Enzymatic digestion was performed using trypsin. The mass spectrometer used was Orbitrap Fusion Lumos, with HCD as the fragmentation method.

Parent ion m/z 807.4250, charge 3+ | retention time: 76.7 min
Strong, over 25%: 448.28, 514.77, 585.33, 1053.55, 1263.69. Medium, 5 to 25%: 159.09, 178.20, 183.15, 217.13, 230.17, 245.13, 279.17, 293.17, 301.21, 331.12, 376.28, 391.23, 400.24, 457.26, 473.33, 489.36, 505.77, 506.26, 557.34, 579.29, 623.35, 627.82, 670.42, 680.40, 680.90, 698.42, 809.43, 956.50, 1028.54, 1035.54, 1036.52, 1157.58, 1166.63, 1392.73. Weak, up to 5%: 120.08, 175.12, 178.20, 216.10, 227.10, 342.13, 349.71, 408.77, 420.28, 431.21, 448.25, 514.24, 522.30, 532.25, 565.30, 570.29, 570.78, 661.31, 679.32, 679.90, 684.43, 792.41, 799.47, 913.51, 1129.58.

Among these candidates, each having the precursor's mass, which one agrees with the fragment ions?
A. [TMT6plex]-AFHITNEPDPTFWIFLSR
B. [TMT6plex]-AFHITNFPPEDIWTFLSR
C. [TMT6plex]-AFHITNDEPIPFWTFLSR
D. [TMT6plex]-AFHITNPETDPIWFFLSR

[TMT6plex]-AFHITNDEPIPFWTFLSR, option C. For the b and y ions, the match counts are 14 for A, 14 for B, 24 for C and 12 for D.

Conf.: confident, 99%
Fragment assignments: 175.12 [y_1], 522.30 [y_4], 623.35 [y_5], 809.43 [y_6], 956.50 [y_7], 1053.55 [y_8], 1166.63 [y_9], 1263.69 [y_10], 1392.73 [y_11], 301.21 [b_1], 448.28 [b_2], 585.33 [b_3], 293.17 [b_3^2], 698.42 [b_4], 349.71 [b_4^2], 799.47 [b_5], 400.24 [b_5^2], 913.51 [b_6], 457.26 [b_6^2], 1028.54 [b_7], 514.77 [b_7^2], 1157.58 [b_8], 579.29 [b_8^2], 627.82 [b_9^2], 245.13 [y_2-NH3], 792.41 [y_6-NH3], 1035.54 [y_8-H2O], 1036.52 [y_8-NH3], 680.40 [b_4-H2O], 391.23 [b_5-H2O^2], 448.25 [b_6-H2O^2], 505.77 [b_7-H2O^2], 506.26 [b_7-NH3^2], 570.29 [b_8-H2O^2], 570.78 [b_8-NH3^2], 420.28 [a_2], 557.34 [a_3], 670.42 [a_4], 1129.58 [a_8], 216.10 [int. TN], 227.10 [int. EP], 331.12 [int. TND], 342.13 [int. DEP], 431.21 [int. PFW], 532.25 [int. PFWT], 679.32 [int. PFWTF], 120.08 [F immonium], 159.09 [W immonium], 230.17 [tag ion]